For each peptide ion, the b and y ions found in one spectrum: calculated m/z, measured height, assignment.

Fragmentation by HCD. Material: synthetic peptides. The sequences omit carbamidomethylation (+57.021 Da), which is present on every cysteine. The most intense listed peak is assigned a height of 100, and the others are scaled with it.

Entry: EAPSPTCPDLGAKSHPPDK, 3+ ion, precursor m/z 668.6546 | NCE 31
<peaks>
- 147.1128[4] [y1]
- 201.0870[8] [b2]
- 297.1557[2] [y5^2]
- 298.1397[1] [b3]
- 359.1925[7] [y3]
- 385.1718[1] [b4]
- 456.2453[44] [y4]
- 468.7485[2] [y9^2]
- 525.2905[25] [y10^2]
- 583.2722[4] [b6]
- 593.3042[4] [y5]
- 631.3304[21] [y12^2]
- 680.3362[6] [y6]
- 711.3457[23] [y13^2]
- 761.8696[16] [y14^2]
- 808.4312[2] [y7]
- 810.3959[100] [y15^2]
- 853.9120[30] [y16^2]
- 879.4683[1] [y8]
- 902.4384[25] [y17^2]
- 936.4897[7] [y9]
- 1049.5739[4] [y10]
- 1261.6536[13] [y12]
</peaks>

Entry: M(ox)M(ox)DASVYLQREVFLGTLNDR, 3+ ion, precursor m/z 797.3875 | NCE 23
<peaks>
- 175.1190[16] [y1]
- 295.0781[42] [b2]
- 404.1888[9] [y3]
- 410.1050[22] [b3]
- 468.2509[5] [y8^2]
- 481.1421[40] [b4]
- 517.2729[3] [y4]
- 568.1741[14] [b5]
- 614.2784[4] [b10^2]
- 618.3206[15] [y5]
- 660.3569[20] [y11^2]
- 667.2426[5] [b6]
- 675.3420[76] [y6]
- 678.7997[18] [b11^2]
- 724.3862[22] [y12^2]
- 728.3340[49] [b12^2]
- 780.9283[33] [y13^2]
- 788.4261[46] [y7]
- 801.8682[26] [b13^2]
- 858.4102[31] [b14^2]
- 862.4600[73] [y14^2]
- 886.9210[5] [b15^2]
- 911.9941[37] [y15^2]
- 935.4945[59] [y8]
- 955.5101[86] [y16^2]
- 991.0287[54] [y17^2]
- 1034.5629[10] [y9]
- 1048.5422[100] [y18^2]
- 1108.5217[5] [b19^2]
- 1122.0599[11] [y19^2]
</peaks>

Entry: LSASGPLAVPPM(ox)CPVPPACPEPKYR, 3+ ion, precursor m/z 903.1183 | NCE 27
<peaks>
- 175.1190[3] [y1]
- 201.1234[4] [b2]
- 559.2766[3] [y9^2]
- 563.3300[6] [y4]
- 607.8030[53] [y10^2]
- 697.3879[6] [b8]
- 796.4564[12] [b9]
- 907.9230[3] [y15^2]
- 956.4493[100] [y16^2]
- 1005.9835[15] [y17^2]
- 1041.5021[4] [y18^2]
- 1117.5459[5] [y9]
- 1146.5706[6] [y20^2]
- 1175.0813[4] [y21^2]
- 1214.5986[37] [y10]
- 1410.7198[5] [y12]
</peaks>

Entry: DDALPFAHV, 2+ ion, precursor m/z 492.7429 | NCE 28
<peaks>
- 118.0863[1] [y1]
- 231.0612[43] [b2]
- 255.1452[22] [y2]
- 285.6554[9] [y5^2]
- 302.0983[90] [b3]
- 326.1823[11] [y3]
- 342.1974[1] [y6^2]
- 415.1823[4] [b4]
- 473.2507[5] [y4]
- 570.3035[100] [y5]
- 683.3875[10] [y6]
- 754.4246[9] [y7]
</peaks>